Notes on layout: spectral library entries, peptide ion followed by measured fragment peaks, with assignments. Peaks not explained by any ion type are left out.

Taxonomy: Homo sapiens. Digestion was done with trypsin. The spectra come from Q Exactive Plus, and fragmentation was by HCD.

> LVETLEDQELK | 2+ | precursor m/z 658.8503
{101.071, 10} (imm(Q))
{102.055, 10} (imm(E))
{129.102, 18} (y1-18)
{147.112, 15} (y1)
{185.165, 100} (a2)
{187.143, 5} (int TL-28)
{213.086, 10} (int ET-18)
{213.159, 44} (b2)
{215.138, 9} (int TL)
{231.098, 10} (int ET)
{260.196, 6} (y2)
{517.293, 13} (y4)
{632.322, 17} (y5)
{761.364, 29} (y6)
{874.450, 22} (y7)
{975.496, 35} (y8)
{1104.543, 53} (y9)
Confidence in the match: high